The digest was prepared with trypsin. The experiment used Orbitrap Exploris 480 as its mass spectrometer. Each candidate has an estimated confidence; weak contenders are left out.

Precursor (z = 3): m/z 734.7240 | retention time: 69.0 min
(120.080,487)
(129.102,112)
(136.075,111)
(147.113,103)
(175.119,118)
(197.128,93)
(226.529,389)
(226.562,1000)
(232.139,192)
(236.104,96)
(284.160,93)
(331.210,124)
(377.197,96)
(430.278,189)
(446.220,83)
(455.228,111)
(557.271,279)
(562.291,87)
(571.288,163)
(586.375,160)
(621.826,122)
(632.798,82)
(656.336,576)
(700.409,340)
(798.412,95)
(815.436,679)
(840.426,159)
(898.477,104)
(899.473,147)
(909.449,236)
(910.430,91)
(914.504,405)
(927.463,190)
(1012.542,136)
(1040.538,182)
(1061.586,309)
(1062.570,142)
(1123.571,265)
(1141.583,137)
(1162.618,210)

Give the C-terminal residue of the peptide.
R, arginine.

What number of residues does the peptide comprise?
Its length is 21 residues.

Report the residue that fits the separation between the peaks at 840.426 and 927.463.
Subtraction gives 87.037, which matches the residue mass of serine (S) (87.032).

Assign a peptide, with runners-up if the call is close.
IRGDDVPSSLTFVDNGVVVGR (confidence 0.99)

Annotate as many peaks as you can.
120.080 → imm(F)
175.119 → y1
197.128 → internal-VP
232.139 → y2
284.160 → internal-VPS
331.210 → y3
377.197 → b7^2
430.278 → y4
455.228 → b9-H2O^2
557.271 → b5
562.291 → b11-H2O^2
571.288 → b11^2
586.375 → y6
656.336 → b6
700.409 → y7
798.412 → y8-NH3
815.436 → y8
840.426 → b8
909.449 → b9-H2O
910.430 → b9-NH3
914.504 → y9
927.463 → b9
1012.542 → a10
1040.538 → b10
1061.586 → y10
1123.571 → b11-H2O
1141.583 → b11
1162.618 → y11

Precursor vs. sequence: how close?
Calculated m/z 734.7220 implies an error of +2.8 ppm.

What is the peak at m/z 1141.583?
Peak at m/z 1141.583, assigned b11: the first 11 residues (IRGDDVPSSLT), charge 1+.